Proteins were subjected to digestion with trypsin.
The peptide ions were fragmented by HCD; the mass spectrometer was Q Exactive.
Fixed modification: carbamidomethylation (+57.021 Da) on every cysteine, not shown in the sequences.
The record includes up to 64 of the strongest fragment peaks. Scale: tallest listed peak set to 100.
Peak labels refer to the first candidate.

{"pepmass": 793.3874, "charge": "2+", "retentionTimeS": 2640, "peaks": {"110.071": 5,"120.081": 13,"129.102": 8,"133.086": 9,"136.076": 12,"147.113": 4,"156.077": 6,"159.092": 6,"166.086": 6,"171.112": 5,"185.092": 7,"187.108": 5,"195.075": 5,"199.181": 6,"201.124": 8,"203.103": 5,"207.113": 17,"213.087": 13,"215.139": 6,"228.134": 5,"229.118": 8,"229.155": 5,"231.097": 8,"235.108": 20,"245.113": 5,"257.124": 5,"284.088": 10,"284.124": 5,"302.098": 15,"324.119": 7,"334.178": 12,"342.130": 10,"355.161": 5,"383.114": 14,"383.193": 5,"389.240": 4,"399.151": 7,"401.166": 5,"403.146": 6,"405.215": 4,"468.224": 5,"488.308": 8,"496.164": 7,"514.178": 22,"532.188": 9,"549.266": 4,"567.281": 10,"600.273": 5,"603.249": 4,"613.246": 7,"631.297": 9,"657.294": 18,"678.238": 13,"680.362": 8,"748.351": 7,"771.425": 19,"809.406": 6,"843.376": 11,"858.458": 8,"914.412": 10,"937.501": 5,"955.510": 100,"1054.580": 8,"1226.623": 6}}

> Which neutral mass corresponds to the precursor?
The value is 1584.760 Da, the product of (m/z − 1.00728) and 2.

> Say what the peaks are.
  147.113 y1
  389.240 y3
  488.308 y4
  771.425 y7
  858.458 y8
  955.510 y9
  1054.580 y10
  1226.623 y12
  231.097 b2
  532.188 b5
  129.102 y1-H2O
  937.501 y9-H2O
  213.087 b2-H2O
  342.130 b3-H2O
  399.151 b4-H2O
  514.178 b5-H2O
  613.246 b6-H2O
  203.103 a2
  284.088 internal-EGD-H2O
  284.124 internal-PAD
  302.098 internal-EGD
  383.193 internal-PADV
  401.166 internal-EGDV
  403.146 internal-TEGD
  567.281 internal-PSPADV

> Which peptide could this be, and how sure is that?
ETEGDVPSPADVIEK
Certainty: 0.99

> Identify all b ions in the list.
b2 and b5.